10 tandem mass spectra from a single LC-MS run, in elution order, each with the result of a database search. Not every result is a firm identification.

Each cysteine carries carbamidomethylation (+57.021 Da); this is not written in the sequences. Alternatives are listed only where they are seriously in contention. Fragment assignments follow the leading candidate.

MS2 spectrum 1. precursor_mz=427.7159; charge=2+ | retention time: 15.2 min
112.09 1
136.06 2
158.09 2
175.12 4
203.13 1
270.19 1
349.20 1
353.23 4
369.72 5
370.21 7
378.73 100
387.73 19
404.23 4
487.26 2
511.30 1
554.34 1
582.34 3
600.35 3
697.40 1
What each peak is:
175.12,y(1)
404.23,y(4)
270.19,b(2)
158.09,y(1)-NH3
487.26,y(5)-H3PO4
600.35,y(6)-H3PO4
353.23,b(3)-H3PO4
511.30,b(5)-H3PO4
582.34,b(6)-H3PO4
378.73,prec-H3PO4++
112.09,immonium R-NH3
Best candidate: RIT[Phospho]SAAR (prob. 98%)
Modified residues: phosphorylation on T3

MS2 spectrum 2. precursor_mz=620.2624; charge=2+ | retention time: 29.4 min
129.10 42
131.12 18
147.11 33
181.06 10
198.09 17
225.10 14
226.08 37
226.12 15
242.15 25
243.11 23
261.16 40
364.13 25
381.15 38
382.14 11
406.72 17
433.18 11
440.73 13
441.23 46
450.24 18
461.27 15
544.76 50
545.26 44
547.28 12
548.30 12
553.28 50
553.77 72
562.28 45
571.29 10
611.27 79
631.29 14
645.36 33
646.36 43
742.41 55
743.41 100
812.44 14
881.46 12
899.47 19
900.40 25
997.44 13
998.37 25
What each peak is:
147.11,y(1)
631.29,y(5)
998.37,y(8)
242.15,b(2)
129.10,y(1)-H2O
900.40,y(8)-H3PO4
Best candidate: LQAES[Phospho]PEEEK (prob. 90%)
Modified residues: phosphorylation on S5

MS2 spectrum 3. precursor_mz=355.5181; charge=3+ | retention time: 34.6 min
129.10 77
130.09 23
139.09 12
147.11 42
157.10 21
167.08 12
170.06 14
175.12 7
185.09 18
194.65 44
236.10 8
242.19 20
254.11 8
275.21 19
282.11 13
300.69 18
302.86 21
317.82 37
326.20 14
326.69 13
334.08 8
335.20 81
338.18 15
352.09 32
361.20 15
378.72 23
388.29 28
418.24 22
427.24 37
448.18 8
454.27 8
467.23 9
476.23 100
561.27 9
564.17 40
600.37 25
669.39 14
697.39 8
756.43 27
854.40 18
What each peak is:
147.11,y(1)
275.21,y(2)
388.29,y(3)
194.65,y(3)++
600.37,y(5)
300.69,y(5)++
854.40,y(7)
476.23,y(8)++
317.82,y(8)+++
129.10,y(1)-H2O
130.09,y(1)-NH3
669.39,y(6)-H3PO4
335.20,y(6)-H3PO4++
756.43,y(7)-H3PO4
378.72,y(7)-H3PO4++
427.24,y(8)-H3PO4++
467.23,y(8)-H2O++
157.10,int(PS-CO)
167.08,int(PS-H2O)
185.09,int(PS)
242.19,int(LK)
334.08,int(PSS[Phospho]-H2O)
352.09,int(PSS[Phospho])
454.27,int(PDLK)
564.17,int(PSS[Phospho]PD)
Best candidate: IPSS[Phospho]PDLKK (prob. 98%)
Modified residues: phosphorylation on S4

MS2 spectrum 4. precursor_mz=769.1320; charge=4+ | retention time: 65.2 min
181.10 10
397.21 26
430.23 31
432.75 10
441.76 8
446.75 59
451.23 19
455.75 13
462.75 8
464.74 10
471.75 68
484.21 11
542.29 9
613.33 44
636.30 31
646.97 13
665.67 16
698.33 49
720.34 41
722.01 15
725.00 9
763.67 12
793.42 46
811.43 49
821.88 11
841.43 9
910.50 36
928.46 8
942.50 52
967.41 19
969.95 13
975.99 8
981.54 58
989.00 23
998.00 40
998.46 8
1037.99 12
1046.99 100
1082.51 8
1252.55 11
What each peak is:
430.23,y(4)
967.41,y(9)
484.21,y(9)++
1252.55,y(12)
821.88,y(16)++
969.95,y(19)++
646.97,y(19)+++
998.46,y(20)++
1046.99,y(21)++
698.33,y(21)+++
1082.51,y(22)++
722.01,y(22)+++
542.29,b(6)
613.33,b(7)
811.43,b(9)
910.50,b(10)
455.75,b(10)++
981.54,b(11)
793.42,b(18)++
998.00,y(21)-H3PO4++
1037.99,y(21)-H2O++
397.21,b(9)-H2O++
446.75,b(10)-H2O++
451.23,int(PGPAQ)
Best candidate: KAEAAAAPTVAPGPAQPGHVSPTPATTS[Phospho]PGEK (prob. 65%); else KAEAAAAPTVAPGPAQPGHVSPTPAT[Phospho]TSPGEK (prob. 10%); else KAEAAAAPTVAPGPAQPGHVSPTPATT[Phospho]SPGEK (prob. 10%)

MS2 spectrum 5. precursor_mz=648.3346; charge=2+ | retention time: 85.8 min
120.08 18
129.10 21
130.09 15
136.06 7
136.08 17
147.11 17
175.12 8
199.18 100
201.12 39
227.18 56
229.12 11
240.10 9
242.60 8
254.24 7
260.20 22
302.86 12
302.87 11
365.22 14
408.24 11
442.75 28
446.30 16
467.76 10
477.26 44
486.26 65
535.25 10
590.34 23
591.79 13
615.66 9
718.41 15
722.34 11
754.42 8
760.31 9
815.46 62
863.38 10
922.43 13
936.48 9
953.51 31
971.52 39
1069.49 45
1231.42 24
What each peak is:
147.11,y(1)
260.20,y(2)
446.30,y(4)
718.41,y(7)
815.46,y(8)
408.24,y(8)++
1069.49,y(10)
535.25,y(10)++
591.79,y(11)++
227.18,b(2)
129.10,y(1)-H2O
130.09,y(1)-NH3
442.75,y(9)-H3PO4++
971.52,y(10)-H3PO4
486.26,y(10)-H3PO4++
199.18,a(2)
201.12,int(LS)
Best candidate: LLSS[Phospho]PNSASVLK (prob. 98%)
Modified residues: phosphorylation on S4

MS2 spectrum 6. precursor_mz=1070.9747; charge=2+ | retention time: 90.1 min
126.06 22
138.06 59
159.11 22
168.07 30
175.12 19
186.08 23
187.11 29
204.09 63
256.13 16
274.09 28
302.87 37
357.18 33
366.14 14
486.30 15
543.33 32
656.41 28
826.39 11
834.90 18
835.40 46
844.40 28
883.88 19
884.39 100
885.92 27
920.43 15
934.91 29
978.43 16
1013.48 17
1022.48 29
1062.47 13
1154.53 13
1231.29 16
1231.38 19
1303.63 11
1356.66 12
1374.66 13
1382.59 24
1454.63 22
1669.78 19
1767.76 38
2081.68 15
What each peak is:
175.12,y(1)
486.30,y(4)
543.33,y(5)
656.41,y(6)
1382.59,y(13)
883.88,y(17)++
187.11,b(2)
978.43,y(9)-NH3
834.90,y(17)-H3PO4++
256.13,b(3)-H2O
357.18,b(4)-H2O
159.11,a(2)
1062.47,prec-NH3++
Best candidate: SVSTPSEAGSQDS[Phospho]GDLGPLTR (prob. 80%); else SVSTPSEAGS[Phospho]QDSGDLGPLTR (prob. 10%)

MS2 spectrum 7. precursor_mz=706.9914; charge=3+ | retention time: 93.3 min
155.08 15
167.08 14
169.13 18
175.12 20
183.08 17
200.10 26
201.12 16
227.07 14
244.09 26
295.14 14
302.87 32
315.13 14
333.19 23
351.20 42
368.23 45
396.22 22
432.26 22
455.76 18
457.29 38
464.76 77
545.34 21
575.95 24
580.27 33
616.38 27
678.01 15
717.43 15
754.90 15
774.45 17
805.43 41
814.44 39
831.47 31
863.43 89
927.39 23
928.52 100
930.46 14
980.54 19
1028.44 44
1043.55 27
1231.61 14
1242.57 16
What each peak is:
175.12,y(1)
333.19,y(3)
432.26,y(4)
545.34,y(5)
616.38,y(6)
717.43,y(7)
774.45,y(8)
831.47,y(9)
928.52,y(10)
464.76,y(10)++
1043.55,y(11)
814.44,y(9)-NH3
455.76,y(10)-H2O++
315.13,int(AQD)
580.27,int(PPAAQD)
Best candidate: EMSPS[Phospho]PPAAQDPGGTALVSAR (prob. 60%); else EMS[Phospho]PSPPAAQDPGGTALVSAR (prob. 40%)

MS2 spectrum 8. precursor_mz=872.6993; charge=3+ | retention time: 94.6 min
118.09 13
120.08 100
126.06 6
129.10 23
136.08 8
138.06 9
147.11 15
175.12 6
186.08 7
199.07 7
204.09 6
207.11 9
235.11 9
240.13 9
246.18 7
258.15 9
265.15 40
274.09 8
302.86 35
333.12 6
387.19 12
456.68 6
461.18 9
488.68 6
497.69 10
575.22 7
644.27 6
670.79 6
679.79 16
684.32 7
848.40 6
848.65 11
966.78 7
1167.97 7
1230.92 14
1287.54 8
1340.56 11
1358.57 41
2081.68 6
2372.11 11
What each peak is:
118.09,y(1)
265.15,y(2)
258.15,b(2)
387.19,b(3)
684.32,b(6)
1287.54,b(12)
644.27,b(12)++
1358.57,b(13)
679.79,b(13)++
240.13,b(2)-H2O
1340.56,b(13)-H2O
670.79,b(13)-H2O++
1167.97,b(22)-NH3++
207.11,int(SF-CO)
235.11,int(SF)
333.12,int(NAM[Oxidation])
461.18,int(PS[Phospho]PV)
575.22,int(PS[Phospho]PVN)
120.08,immonium F
Best candidate: EKEPAEGNESSEAPS[Phospho]PVNAM[Oxidation]NSFV (prob. 85%)
Modified residues: phosphorylation on S15 and oxidation on M20

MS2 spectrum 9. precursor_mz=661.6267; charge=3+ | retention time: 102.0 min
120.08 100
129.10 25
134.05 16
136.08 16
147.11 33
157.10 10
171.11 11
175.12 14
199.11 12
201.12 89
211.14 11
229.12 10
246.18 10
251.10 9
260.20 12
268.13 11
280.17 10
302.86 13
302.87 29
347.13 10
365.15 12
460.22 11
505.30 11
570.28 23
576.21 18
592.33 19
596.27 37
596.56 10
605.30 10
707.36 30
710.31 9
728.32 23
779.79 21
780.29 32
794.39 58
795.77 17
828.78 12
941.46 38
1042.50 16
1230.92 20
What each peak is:
147.11,y(1)
246.18,y(2)
505.30,y(5)
592.33,y(6)
707.36,y(7)
794.39,y(8)
941.46,y(9)
1042.50,y(10)
570.28,y(11)++
129.10,y(1)-H2O
576.21,b(5)-H2O
171.11,int(AV)
199.11,int(PT)
211.14,int(PL)
251.10,int(YS)
120.08,immonium F
136.08,immonium Y
Best candidate: ESS[Phospho]PLYSPTFSDSTSAVK (prob. 75%); else ES[Phospho]SPLYSPTFSDSTSAVK (prob. 20%)

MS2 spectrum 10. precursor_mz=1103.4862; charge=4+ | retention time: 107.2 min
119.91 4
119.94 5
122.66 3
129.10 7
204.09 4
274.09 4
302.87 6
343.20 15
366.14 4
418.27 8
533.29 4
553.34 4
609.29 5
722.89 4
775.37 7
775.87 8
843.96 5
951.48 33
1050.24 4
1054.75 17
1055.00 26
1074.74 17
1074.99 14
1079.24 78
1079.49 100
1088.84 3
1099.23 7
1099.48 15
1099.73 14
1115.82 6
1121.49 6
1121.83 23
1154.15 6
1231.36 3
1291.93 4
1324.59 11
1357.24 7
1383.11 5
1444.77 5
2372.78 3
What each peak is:
418.27,y(4)
533.29,y(5)
1444.77,y(14)
722.89,y(14)++
843.96,y(16)++
1154.15,y(30)+++
343.20,b(3)
553.34,b(5)
951.48,b(9)
775.37,b(14)++
129.10,y(1)-H2O
1099.23,prec-NH3++++
775.87,b(14)++ M+1
1099.48,prec-NH3++++ M+1
1099.73,prec-NH3++++ M+2
Best candidate: KDVPLGPEDPKEEDGS[Phospho]FDYS[Phospho]DEDNKPLQGSQTSLDGTIK (prob. 35%); else KDVPLGPEDPKEEDGSFDY[Phospho]S[Phospho]DEDNKPLQGSQTSLDGTIK (prob. 15%); else KDVPLGPEDPKEEDGS[Phospho]FDY[Phospho]SDEDNKPLQGSQTSLDGTIK (prob. 10%)

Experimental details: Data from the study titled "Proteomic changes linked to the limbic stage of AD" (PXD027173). Taxon: Homo sapiens. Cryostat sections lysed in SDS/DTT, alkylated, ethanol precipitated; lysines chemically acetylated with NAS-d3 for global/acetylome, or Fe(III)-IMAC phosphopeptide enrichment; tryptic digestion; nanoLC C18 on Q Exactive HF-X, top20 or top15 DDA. Digested with trypsin. Precursors were fragmented using HCD.